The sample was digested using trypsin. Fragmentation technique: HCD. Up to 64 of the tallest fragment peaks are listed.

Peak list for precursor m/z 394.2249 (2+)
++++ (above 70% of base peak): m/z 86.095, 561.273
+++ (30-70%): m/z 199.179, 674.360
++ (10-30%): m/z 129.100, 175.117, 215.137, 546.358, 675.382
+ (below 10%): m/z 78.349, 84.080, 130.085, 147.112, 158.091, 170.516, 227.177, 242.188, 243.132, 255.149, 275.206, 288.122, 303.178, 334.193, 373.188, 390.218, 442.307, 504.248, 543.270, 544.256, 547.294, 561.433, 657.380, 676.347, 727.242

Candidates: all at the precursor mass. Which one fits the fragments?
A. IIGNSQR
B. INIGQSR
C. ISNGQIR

The peptide is IIGNSQR (A). How many b and y ions does each candidate match? 6 for A, 2 for B and 2 for C.

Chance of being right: 99%
Matched peaks: {"561.273": "y(5)", "86.095": "imm. L/I", "199.179": "a(2)", "674.360": "y(6)", "175.117": "y(1)", "504.248": "y(4)", "544.256": "y(5)-NH3", "227.177": "b(2)", "373.188": "y(3)-NH3", "303.178": "y(2)", "158.091": "y(1)-NH3", "543.270": "y(5)-H2O"}